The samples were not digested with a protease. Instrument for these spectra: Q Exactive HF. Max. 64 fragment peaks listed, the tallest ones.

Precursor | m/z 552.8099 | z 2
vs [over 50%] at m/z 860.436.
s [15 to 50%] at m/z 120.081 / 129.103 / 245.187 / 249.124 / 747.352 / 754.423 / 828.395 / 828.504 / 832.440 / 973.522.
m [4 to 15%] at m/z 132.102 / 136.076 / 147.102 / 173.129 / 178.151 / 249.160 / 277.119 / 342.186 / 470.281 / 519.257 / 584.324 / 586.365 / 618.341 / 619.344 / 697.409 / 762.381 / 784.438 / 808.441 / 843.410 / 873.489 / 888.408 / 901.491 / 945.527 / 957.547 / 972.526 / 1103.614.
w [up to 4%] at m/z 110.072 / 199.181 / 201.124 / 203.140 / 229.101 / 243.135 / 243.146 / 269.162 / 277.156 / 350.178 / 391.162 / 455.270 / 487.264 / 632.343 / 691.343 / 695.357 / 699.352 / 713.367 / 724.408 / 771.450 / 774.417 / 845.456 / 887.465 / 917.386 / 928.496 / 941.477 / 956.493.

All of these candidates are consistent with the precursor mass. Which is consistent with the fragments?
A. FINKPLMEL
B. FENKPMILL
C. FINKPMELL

Candidate B: FENKPMILL.

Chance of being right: 0.99
Fragment assignments: b7 (860.436), b8 (973.522), immonium F (120.081), b6 (747.352), a7 (832.440), y2 (245.187), y7 (828.504), a2 (249.124), y1 (132.102), b2 (277.119), b7-NH3 (843.410), y5 (586.365), y8 (957.547), a8 (945.527), int PMI (342.186), b4 (519.257), int KPMI (470.281), int PMIL (455.270), int NK (243.146), int PM (229.101), b8-NH3 (956.493), b8^2+ (487.264), b3 (391.162)